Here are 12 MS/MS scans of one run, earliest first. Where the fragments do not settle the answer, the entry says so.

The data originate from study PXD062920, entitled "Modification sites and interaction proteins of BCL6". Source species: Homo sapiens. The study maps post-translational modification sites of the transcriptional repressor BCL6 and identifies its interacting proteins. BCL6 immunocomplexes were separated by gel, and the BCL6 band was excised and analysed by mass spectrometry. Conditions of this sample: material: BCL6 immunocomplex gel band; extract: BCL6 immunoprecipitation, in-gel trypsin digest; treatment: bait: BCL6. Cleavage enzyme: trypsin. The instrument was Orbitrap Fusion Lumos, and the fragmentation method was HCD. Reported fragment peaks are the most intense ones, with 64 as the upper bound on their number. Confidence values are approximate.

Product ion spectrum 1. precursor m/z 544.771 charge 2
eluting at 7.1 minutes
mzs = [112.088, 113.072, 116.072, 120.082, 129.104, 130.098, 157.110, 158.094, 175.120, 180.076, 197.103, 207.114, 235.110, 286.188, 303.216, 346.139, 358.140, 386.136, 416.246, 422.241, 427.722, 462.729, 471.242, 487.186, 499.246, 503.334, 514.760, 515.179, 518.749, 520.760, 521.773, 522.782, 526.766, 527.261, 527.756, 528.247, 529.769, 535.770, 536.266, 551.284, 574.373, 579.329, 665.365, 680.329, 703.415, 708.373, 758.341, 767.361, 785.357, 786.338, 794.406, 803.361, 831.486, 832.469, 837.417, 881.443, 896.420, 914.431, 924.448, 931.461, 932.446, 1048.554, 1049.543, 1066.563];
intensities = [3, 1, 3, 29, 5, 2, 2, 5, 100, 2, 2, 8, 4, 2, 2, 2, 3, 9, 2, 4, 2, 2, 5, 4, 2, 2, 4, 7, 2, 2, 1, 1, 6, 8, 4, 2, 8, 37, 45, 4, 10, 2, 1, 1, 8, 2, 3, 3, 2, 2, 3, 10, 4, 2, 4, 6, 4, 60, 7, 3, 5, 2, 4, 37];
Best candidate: FSEEASLKR + a sodium ion in place of a proton (+21.982 Da) (site open)
Assignment confidence: 90%
Annotated peaks:
- 175.120: y1
- 914.431: b8
- 536.266: prec-NH3++
- 535.770: prec-H2O++
- 120.082: imm F
- 574.373: y5
- 386.136: b3
- 703.415: y6
- 207.114: a2
- 515.179: b4
- 924.448: y8-NH3
- 471.242: y8++
- 158.094: y1-NH3
- 837.417: y7-NH3
- 235.110: b2
- 487.186: a4
- 896.420: b8-H2O
- 112.088: imm R-NH3
- 358.140: a3
- 758.341: a7
- 303.216: y2
- 462.729: y8-NH3++
- 427.722: y7++
- 503.334: y4
- 157.110: y1-H2O
- 786.338: b7
- 286.188: y2-NH3

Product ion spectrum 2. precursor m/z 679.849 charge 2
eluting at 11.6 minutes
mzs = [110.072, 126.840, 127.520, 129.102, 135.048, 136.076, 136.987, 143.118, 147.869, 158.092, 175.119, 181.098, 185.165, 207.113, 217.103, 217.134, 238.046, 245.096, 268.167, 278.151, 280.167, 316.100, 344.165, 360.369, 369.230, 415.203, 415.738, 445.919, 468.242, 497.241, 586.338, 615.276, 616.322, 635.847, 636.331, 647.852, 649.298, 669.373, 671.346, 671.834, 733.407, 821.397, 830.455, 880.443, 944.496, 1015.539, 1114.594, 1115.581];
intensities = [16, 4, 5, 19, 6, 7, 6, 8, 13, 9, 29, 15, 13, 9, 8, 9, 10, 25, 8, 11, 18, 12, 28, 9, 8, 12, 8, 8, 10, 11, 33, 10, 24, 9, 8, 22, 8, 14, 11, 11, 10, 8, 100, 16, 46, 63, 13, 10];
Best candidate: M[Oxidation]PVANPFPKE[Carbamidomethyl]R
Assignment confidence: 40%
Close rivals: M[Oxidation]PVANPFPK[Carbamidomethyl]ER 30%
Annotated peaks (top candidate):
- 830.455: y6
- 1015.539: y8
- 944.496: y7
- 586.338: y4
- 175.119: y1
- 344.165: b3
- 245.096: b2
- 647.852: prec-CH4SO++
- 280.167: b3-CH4SO
- 181.098: b2-CH4SO
- 1114.594: y9
- 415.203: b4
- 733.407: y5
- 158.092: y1-NH3
- 268.167: int PVA
- 217.103: a2

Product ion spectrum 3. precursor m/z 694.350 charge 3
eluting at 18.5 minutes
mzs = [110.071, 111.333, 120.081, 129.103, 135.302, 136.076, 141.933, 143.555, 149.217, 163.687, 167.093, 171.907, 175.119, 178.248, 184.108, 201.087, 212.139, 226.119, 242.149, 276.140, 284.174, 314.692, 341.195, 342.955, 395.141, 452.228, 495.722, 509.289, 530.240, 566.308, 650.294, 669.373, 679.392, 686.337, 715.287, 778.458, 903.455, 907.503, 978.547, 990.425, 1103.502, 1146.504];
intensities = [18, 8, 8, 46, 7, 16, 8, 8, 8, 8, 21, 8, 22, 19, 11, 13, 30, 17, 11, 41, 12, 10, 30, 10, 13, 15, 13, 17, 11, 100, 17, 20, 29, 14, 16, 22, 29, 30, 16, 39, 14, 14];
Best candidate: M[Oxidation]KPGATGESDLAEVLPQH[Carbamidomethyl]K
Assignment confidence: 40%
Annotated peaks:
- 566.308: y4
- 129.103: y1-H2O
- 276.140: b2
- 990.425: b10
- 907.503: y7
- 212.139: b2-CH4SO
- 341.195: y2
- 679.392: y5
- 903.455: y17++
- 778.458: y6
- 110.071: imm H
- 226.119: int PQ
- 978.547: y8
- 452.228: y3-NH3
- 1103.502: b11
- 201.087: int AE
- 495.722: b10++

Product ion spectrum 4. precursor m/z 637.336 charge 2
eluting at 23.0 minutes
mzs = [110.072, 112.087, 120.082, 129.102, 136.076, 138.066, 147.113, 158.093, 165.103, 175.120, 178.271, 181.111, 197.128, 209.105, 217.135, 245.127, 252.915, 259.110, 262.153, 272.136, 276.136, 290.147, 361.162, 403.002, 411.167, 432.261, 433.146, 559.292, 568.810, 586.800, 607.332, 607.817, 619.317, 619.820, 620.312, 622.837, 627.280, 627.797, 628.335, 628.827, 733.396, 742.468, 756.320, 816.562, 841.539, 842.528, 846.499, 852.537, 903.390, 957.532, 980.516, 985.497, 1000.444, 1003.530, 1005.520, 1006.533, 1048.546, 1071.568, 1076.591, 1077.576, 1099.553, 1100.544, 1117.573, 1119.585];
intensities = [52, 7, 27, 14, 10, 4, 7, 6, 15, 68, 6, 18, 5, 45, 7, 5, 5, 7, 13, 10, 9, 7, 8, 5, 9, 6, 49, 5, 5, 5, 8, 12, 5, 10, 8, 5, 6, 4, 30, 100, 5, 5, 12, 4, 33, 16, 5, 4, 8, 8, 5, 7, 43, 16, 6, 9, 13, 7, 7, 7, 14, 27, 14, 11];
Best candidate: HASDVLLNLNR with a sodium ion in place of a proton (+21.982 Da) (unlocalised)
Assignment confidence: 90%
Annotated peaks:
- 628.827: prec-NH3++
- 175.120: y1
- 110.072: imm H
- 433.146: b4
- 209.105: b2
- 841.539: y7
- 628.335: prec-H2O++
- 181.111: a2
- 1099.553: b10
- 1048.546: y9-NH3
- 1119.585: y10-NH3
- 272.136: y2-NH3
- 1071.568: a10
- 112.087: imm R-NH3
- 985.497: b9
- 158.093: y1-NH3
- 627.280: b6-H2O
- 742.468: y6
- 568.810: y10++

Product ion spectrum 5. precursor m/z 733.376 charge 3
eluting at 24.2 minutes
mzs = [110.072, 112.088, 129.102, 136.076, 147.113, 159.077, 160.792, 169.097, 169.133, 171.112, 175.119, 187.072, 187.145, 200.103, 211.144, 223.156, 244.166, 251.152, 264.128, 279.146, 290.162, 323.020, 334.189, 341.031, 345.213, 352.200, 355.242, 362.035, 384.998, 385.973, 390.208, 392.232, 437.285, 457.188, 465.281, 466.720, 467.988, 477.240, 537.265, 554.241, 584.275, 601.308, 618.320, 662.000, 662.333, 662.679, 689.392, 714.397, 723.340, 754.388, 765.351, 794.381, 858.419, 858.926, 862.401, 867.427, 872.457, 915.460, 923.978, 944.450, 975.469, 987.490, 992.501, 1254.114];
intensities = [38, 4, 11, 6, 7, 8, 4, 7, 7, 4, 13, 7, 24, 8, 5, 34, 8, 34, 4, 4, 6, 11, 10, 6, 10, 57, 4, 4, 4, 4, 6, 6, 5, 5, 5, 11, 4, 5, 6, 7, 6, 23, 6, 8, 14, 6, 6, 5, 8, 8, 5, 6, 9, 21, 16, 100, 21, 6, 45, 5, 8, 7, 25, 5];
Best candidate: TIHLPEQLKEDGTLPTNNR plus a sodium ion in place of a proton (+21.982 Da), site not determined
Assignment confidence: 90%
Annotated peaks:
- 867.427: y15++
- 352.200: b3
- 923.978: y16++
- 110.072: imm H
- 223.156: int IH-CO
- 251.152: int IH
- 992.501: y17++
- 187.145: a2
- 601.308: y5
- 858.926: y15-NH3++
- 872.457: y8
- 662.333: y17+++ isotope
- 175.119: y1
- 334.189: b3-H2O
- 858.419: y15-H2O++
- 754.388: y13++
- 159.077: int GT
- 662.000: y17+++
- 987.490: y9
- 584.275: y5-NH3
- 915.460: y16-NH3++
- 465.281: b4
- 714.397: y6
- 211.144: int LP
- 112.088: imm R-NH3

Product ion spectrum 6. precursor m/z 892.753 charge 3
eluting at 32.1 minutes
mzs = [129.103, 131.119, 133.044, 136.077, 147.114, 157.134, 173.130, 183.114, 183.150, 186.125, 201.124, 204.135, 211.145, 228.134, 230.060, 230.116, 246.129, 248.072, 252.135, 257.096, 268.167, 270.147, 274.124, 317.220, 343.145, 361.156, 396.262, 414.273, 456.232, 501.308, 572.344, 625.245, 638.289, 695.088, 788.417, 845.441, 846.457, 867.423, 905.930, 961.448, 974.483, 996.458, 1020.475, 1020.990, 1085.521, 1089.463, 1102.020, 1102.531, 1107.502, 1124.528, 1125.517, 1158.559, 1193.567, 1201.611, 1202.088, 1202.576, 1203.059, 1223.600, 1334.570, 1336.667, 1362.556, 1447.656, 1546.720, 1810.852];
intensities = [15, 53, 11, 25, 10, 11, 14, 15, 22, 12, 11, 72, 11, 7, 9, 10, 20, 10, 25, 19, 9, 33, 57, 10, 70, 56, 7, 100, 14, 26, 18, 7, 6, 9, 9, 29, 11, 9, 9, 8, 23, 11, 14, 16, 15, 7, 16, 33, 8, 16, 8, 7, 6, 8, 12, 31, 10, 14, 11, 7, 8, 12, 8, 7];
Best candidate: IC[Carbamidomethyl]SIYTQSGENSLVQEGSEASPIGK, carrying a sodium ion in place of a proton (+21.982 Da) at an undetermined site
Assignment confidence: 90%
Annotated peaks:
- 414.273: y4
- 204.135: y2
- 343.145: b3-H2O
- 274.124: b2
- 361.156: b3
- 1102.531: y21++ isotope
- 845.441: y9
- 501.308: y5
- 136.077: imm Y
- 183.150: int PI-CO
- 246.129: a2
- 572.344: y6
- 1102.020: y21++
- 1124.528: y11
- 183.114: int SI-H2O
- 129.103: y1-H2O
- 173.130: int SI-CO
- 1223.600: y12
- 456.232: b4-H2O
- 1020.475: y20++
- 186.125: y2-H2O
- 996.458: y10
- 133.044: imm C(cam)
- 211.145: int PI
- 201.124: int SI
- 147.114: y1
- 230.116: int TQ
- 248.072: int C[Carbamidomethyl]S
- 317.220: y3
- 788.417: y8
- 905.930: y18++
- 230.060: int C[Carbamidomethyl]S-H2O
- 268.167: int PIG
- 961.448: y19-NH3++
- 1107.502: y11-NH3
- 1158.559: y22++
- 1810.852: y18
- 396.262: y4-H2O
- 228.134: int VQ
- 1193.567: y23-NH3++

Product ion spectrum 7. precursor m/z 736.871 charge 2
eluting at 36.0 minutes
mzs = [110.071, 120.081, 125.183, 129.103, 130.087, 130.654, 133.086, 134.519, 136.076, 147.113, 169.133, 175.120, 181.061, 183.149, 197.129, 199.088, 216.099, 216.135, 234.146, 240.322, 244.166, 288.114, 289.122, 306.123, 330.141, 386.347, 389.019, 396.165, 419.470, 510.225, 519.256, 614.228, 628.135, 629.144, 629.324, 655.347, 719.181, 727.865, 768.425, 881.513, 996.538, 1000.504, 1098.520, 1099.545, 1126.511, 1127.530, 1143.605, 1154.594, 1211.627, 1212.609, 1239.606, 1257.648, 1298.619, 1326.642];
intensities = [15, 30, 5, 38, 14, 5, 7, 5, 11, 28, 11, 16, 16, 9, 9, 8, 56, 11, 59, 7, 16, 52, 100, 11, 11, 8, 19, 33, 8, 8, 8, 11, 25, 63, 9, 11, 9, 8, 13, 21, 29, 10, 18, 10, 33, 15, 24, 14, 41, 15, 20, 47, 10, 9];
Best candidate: unidentified

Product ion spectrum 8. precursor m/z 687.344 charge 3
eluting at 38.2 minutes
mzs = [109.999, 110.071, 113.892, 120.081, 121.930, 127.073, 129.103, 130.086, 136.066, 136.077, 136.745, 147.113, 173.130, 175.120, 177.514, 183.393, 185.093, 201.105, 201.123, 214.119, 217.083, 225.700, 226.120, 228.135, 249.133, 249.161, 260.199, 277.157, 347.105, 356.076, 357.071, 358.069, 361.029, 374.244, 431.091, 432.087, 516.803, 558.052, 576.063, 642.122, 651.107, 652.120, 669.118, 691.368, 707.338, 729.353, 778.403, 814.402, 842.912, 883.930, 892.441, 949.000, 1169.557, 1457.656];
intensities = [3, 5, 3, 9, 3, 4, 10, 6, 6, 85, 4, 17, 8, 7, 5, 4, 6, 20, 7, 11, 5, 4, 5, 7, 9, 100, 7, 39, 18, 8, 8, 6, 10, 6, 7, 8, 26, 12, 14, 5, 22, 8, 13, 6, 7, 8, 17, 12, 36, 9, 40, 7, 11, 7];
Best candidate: YLVGGLSGVDEGLSSTENLK with a sodium ion in place of a proton (+21.982 Da); the site is not settled
Assignment confidence: 90%
Annotated peaks:
- 249.161: a2
- 136.077: imm Y
- 892.441: y18++
- 277.157: b2
- 842.912: y17++
- 778.403: y7
- 147.113: y1
- 814.402: y16++
- 214.119: int VGG
- 1169.557: b12
- 129.103: y1-H2O
- 883.930: y18-NH3++
- 173.130: int LS-CO
- 729.353: y14++
- 201.123: int LS
- 949.000: y19++
- 260.199: y2
- 228.135: int NL
- 691.368: y6
- 374.244: y3
- 130.086: y1-NH3

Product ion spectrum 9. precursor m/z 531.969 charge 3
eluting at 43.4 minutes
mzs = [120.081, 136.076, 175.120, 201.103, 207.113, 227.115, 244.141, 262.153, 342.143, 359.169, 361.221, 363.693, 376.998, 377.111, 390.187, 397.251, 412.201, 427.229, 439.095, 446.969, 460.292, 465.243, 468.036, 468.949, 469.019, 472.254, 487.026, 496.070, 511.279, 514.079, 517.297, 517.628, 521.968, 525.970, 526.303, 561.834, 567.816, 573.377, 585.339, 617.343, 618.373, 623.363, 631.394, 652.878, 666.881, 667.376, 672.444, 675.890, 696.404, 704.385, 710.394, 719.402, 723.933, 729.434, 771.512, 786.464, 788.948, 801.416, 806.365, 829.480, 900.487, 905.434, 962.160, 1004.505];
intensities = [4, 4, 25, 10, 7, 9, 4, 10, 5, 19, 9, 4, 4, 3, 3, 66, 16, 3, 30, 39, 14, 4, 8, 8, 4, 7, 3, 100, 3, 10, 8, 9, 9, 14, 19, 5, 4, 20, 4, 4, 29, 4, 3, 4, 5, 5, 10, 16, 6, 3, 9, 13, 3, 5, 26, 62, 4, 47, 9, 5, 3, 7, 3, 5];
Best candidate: SRDILTDVVIVVSR and a sodium ion in place of a proton (+21.982 Da), position not fixed by the fragments
Assignment confidence: 90%
Annotated peaks:
- 618.373: y11++
- 771.512: y7
- 175.120: y1
- 573.377: y5
- 526.303: prec-NH3+++
- 359.169: b3
- 412.201: b7++
- 675.890: y12++
- 460.292: y4
- 525.970: prec-H2O+++
- 672.444: y6
- 262.153: y2
- 227.115: b2-NH3
- 361.221: y3
- 710.394: b13++
- 806.365: b7-NH3
- 905.434: b8-NH3
- 472.254: b4
- 667.376: y12-NH3++
- 1004.505: b9-NH3
- 561.834: y10++
- 666.881: b12++
- 342.143: b3-NH3
- 585.339: b5
- 567.816: b10++
- 617.343: b11++
- 244.141: b2

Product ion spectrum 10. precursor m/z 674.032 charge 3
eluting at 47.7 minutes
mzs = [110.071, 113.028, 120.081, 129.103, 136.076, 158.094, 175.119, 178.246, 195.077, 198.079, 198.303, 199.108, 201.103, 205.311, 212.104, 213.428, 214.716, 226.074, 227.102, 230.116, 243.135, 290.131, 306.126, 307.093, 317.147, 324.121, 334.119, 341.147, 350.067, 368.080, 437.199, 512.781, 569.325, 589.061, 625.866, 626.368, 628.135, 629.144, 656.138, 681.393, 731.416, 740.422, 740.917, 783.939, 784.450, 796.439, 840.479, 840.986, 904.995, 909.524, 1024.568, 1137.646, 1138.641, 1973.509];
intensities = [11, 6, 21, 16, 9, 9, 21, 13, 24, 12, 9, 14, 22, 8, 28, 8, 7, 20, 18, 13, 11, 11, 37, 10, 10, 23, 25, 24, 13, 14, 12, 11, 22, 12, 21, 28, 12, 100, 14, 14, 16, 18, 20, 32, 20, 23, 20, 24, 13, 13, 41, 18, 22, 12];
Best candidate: NPELSTQLIDIIH[Carbamidomethyl]TAAAR
Assignment confidence: 70%
Annotated peaks:
- 1024.568: y9
- 783.939: y14++
- 626.368: y11++ isotope
- 212.104: b2
- 341.147: b3
- 195.077: b2-NH3
- 840.986: y15++ isotope
- 324.121: b3-NH3
- 796.439: y7
- 1138.641: y10 isotope
- 569.325: y10++
- 175.119: y1
- 625.866: y11++
- 740.917: y13++ isotope
- 840.479: y15++
- 227.102: int PE
- 740.422: y13++
- 1137.646: y10
- 731.416: y13-H2O++
- 199.108: int PE-CO
- 681.393: y12-NH3++
- 909.524: y8
- 230.116: int TQ
- 904.995: y16++
- 437.199: b4-NH3
- 243.135: int EL
- 512.781: y9++
- 110.071: imm H
- 317.147: int STQ
- 158.094: y1-NH3

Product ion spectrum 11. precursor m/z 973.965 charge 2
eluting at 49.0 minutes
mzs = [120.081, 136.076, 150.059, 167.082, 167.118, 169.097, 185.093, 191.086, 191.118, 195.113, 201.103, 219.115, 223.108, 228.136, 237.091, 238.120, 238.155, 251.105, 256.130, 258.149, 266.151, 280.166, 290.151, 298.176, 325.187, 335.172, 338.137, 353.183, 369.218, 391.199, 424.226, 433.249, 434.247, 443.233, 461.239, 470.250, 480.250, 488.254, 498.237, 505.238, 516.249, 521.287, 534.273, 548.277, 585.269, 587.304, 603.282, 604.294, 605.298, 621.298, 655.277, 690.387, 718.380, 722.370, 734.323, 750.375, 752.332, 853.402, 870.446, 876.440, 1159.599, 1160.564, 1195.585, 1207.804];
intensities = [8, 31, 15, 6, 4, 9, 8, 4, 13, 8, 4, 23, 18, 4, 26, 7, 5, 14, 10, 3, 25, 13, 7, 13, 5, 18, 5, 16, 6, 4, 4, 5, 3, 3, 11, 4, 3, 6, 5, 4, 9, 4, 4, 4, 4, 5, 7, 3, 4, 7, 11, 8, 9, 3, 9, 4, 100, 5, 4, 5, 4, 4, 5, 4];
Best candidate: AFAPSLYSGLSTPPASYSM
Assignment confidence: 85%
Calculated mass: 1945.9132 Da
Share of listed intensity explained: 75%
Annotated peaks:
- 752.332: y7
- 136.076: imm Y
- 237.091: y2
- 266.151: int PPA
- 219.115: b2
- 223.108: int YS-CO
- 353.183: int PPAS
- 150.059: y1
- 251.105: int YS
- 191.118: a2
- 298.176: int PSL
- 280.166: int PSL-H2O
- 655.277: y6
- 461.239: int PSLY
- 256.130: int APS
- 169.097: int AP
- 516.249: int PPASY
- 734.323: y7-H2O
- 185.093: int PS
- 120.081: imm F
- 195.113: int PP
- 290.151: b3
- 238.120: int APS-H2O
- 603.282: int PPASYS
- 167.082: int PS-H2O
- 369.218: int APSL
- 338.137: int SYS
- 876.440: b9-H2O
- 605.298: int PSLYSG
- 548.277: int PSLYS
- 750.375: b7
- 167.118: int PP-CO
- 201.103: b2-H2O

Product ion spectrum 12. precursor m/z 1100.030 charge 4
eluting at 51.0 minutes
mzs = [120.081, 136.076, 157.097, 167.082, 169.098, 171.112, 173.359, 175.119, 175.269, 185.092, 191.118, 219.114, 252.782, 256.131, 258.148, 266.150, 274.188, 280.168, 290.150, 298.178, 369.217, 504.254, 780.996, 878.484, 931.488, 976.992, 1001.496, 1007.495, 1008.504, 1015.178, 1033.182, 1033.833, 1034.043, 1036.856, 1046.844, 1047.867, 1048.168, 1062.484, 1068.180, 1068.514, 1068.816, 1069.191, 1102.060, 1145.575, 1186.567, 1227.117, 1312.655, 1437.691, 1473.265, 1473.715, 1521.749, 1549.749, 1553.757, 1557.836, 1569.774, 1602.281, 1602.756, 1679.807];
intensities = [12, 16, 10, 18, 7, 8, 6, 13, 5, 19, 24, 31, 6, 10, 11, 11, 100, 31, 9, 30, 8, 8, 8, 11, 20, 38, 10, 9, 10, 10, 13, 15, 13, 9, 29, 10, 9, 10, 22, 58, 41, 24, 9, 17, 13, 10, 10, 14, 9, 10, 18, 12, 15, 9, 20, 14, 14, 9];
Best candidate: AFAPSLYSGLSTPPASYSM[Oxidation]YSHLPVSSLLFSDE[Carbamidomethyl]EFRDVR
Assignment confidence: 15%
Close rivals: AFAPSLYSGLSTPPASYSM[Oxidation]YSHLPVSSLLFSDEE[Carbamidomethyl]FRDVR 15%; AFAPSLYSGLSTPPASYSM[Oxidation]YSHLPVSSLLFSDEEFRD[Carbamidomethyl]VR 10%
Annotated peaks (top candidate):
- 274.188: y2
- 1068.514: y27+++ isotope
- 976.992: y16++
- 280.168: int PSL-H2O
- 219.114: b2
- 298.178: int PSL
- 191.118: a2
- 1068.180: y27+++
- 1145.575: y19++
- 136.076: imm Y
- 175.119: y1
- 120.081: imm F
- 266.150: int PPA
- 258.148: int SGL
- 1227.117: y20++
- 256.131: int APS
- 1008.504: y7 isotope
- 290.150: b3
- 1007.495: y7
- 1102.060: y18++
- 369.217: int APSL
- 504.254: y7++